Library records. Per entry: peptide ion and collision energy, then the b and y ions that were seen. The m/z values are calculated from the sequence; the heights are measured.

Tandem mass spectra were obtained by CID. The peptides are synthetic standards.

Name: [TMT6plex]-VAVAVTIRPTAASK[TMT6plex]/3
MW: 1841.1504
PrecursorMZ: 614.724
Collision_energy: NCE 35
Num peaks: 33
188.642 3 y_1^2
329.239 26 b_1
376.276 15 y_1
400.276 22 b_2
402.245 4 y_6^2
463.308 17 y_2
480.295 5 y_7^2
499.344 26 b_3
520.345 38 b_8^2
534.345 18 y_3
536.837 4 y_8^2
568.871 4 b_9^2
570.381 31 b_4
587.361 9 y_9^2
605.382 9 y_4
619.395 2 b_10^2
636.896 8 y_10^2
654.914 2 b_11^2
669.450 27 b_5
672.414 22 y_11^2
690.432 5 b_12^2
706.430 8 y_5
721.948 25 y_12^2
733.948 4 b_13^2
757.467 77 y_13^2
770.497 21 b_6
803.482 100 y_6
883.581 5 b_7
959.584 1 y_7
1039.682 2 b_8
1072.668 1 y_8
1173.715 2 y_9
1343.821 1 y_11

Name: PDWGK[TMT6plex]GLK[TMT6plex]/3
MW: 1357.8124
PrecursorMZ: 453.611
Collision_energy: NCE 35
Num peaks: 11
213.087 20 b_2
376.276 51 y_1
399.166 17 b_3
407.226 57 b_5^2
435.737 12 b_6^2
480.834 96 y_5^2
489.360 11 y_2
492.279 21 b_7^2
546.381 41 y_3
573.874 100 y_6^2
631.387 36 y_7^2

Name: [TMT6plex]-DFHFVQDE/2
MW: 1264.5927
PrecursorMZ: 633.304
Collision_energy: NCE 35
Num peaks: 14
263.087 1 y_2
345.197 6 b_1
388.700 23 b_4^2
391.146 13 y_3
438.234 26 b_5^2
490.214 9 y_4
492.266 8 b_2
502.264 89 b_6^2
559.777 100 b_7^2
774.342 2 y_6
776.393 26 b_4
875.461 54 b_5
921.410 3 y_7
1003.520 2 b_6

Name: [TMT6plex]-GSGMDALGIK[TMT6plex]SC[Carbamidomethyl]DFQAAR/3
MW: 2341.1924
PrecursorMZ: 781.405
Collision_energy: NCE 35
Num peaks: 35
287.192 1 b_1
317.193 2 y_3
374.224 3 b_2
431.245 3 b_3
445.252 2 y_4
562.286 4 b_4
592.320 74 y_5
656.337 11 y_9^2
677.313 66 b_5
694.902 19 b_10^2
707.347 4 y_6
712.880 7 y_10^2
738.418 12 b_11^2
741.390 21 y_11^2
748.350 23 b_6
797.932 4 y_12^2
818.434 6 b_12^2
833.451 100 y_13^2
861.434 10 b_7
867.378 11 y_7
875.947 87 b_13^2
890.964 6 y_14^2
918.455 11 b_8
949.481 10 b_14^2
954.410 14 y_8
956.485 4 y_15^2
984.995 4 y_16^2
1013.511 18 b_15^2
1028.511 6 y_17^2
1031.539 7 b_9
1049.029 11 b_16^2
1084.548 31 b_17^2
1311.668 4 y_9
1481.773 2 y_11
1594.857 3 y_12

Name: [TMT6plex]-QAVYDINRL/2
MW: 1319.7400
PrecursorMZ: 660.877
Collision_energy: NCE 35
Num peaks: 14
358.229 13 b_1
402.246 12 y_3
429.266 11 b_2
515.330 88 y_4
528.334 19 b_3
595.330 19 b_8^2
630.357 5 y_5
691.398 8 b_4
793.420 10 y_6
806.425 100 b_5
892.489 8 y_7
919.509 10 b_6
963.526 19 y_8
1033.552 4 b_7

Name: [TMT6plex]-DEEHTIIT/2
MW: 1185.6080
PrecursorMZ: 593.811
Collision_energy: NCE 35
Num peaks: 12
233.150 1 y_2
370.674 2 b_4^2
421.198 30 b_5^2
474.240 2 b_2
477.740 72 b_6^2
534.282 100 b_7^2
603.282 1 b_3
713.383 1 y_6
740.341 5 b_4
841.389 4 b_5
842.425 1 y_7
954.473 3 b_6

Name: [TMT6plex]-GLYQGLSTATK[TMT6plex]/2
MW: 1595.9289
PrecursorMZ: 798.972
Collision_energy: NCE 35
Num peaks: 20
287.192 15 b_1
376.276 29 y_1
400.276 38 b_2
477.323 40 y_2
548.361 29 y_3
563.339 46 b_3
649.408 39 y_4
691.398 78 b_4
736.440 84 y_5
748.419 49 b_5
849.524 19 y_6
861.503 63 b_6
906.546 100 y_7
948.535 32 b_7
1034.604 53 y_8
1049.583 22 b_8
1120.620 25 b_9
1197.668 55 y_9
1221.668 26 b_10
1310.752 10 y_10

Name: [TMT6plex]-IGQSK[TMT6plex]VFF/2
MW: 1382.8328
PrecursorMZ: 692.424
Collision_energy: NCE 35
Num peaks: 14
313.155 2 y_2
343.254 23 b_1
400.276 6 b_2
486.816 61 b_5^2
528.334 11 b_3
536.350 100 b_6^2
609.884 94 b_7^2
615.366 10 b_4
769.481 8 y_4
856.513 16 y_5
972.624 2 b_5
984.572 6 y_6
1041.593 67 y_7
1071.693 3 b_6

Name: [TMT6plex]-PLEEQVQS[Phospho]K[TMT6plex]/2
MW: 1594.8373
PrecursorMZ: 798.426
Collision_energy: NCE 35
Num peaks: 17
376.276 100 y_1
440.307 26 b_2
449.733 1 y_5^2
514.255 1 y_6^2
543.274 9 y_2
569.350 83 b_3
671.333 31 y_3
698.392 75 b_4
770.401 32 y_4
826.451 48 b_5
898.460 6 y_5
925.519 68 b_6
1027.502 11 y_6
1053.578 56 b_7
1156.545 6 y_7
1220.576 2 b_8
1269.629 13 y_8

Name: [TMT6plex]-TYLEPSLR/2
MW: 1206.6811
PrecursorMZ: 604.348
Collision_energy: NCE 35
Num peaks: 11
175.119 2 y_1
288.203 1 y_2
331.218 7 b_1
472.288 99 y_4
494.281 13 b_2
607.365 6 b_3
714.414 6 y_6
736.408 100 b_4
877.478 14 y_7
920.493 9 b_6
1033.577 8 b_7